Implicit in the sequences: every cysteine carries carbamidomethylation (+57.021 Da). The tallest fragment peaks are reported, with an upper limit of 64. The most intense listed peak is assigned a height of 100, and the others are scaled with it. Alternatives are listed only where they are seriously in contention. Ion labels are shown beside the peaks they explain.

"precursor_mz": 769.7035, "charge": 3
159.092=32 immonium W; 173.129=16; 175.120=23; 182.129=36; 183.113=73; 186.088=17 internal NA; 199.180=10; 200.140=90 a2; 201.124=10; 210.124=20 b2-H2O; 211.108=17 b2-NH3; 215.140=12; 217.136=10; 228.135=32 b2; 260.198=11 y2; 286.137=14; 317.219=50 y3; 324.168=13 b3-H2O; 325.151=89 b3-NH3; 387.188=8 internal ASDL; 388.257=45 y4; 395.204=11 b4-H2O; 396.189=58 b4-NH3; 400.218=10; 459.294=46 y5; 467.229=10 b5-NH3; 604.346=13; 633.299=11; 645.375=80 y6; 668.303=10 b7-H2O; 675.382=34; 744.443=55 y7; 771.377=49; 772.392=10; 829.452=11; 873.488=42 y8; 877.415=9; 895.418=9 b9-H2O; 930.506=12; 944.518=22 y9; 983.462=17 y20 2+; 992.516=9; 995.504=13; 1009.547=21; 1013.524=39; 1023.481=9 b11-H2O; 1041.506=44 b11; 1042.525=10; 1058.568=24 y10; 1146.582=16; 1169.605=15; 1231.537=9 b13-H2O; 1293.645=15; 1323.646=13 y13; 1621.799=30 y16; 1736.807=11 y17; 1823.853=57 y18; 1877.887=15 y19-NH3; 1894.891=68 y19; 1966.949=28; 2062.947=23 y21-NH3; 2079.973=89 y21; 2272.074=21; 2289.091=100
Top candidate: QVNAASDLNAGGENAEVWAAGLK plus a sodium ion in place of a proton (+21.982 Da), site not determined, probability 0.90
Observed mass: 2306.089 Da

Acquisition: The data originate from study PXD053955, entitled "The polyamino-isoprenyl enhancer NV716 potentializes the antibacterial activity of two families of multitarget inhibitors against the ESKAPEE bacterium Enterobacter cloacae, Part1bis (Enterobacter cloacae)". Taxon: Enterobacter cloacae. Conditions of this sample: strain: ATCC 23355; material: cell lysate; extract: streptavidin enrichment of click-labelled proteins. The digestion used trypsin. For these measurements the instrument was Q Exactive Plus. Where isotope peaks gave a fragment's charge, it was converted to its singly charged m/z.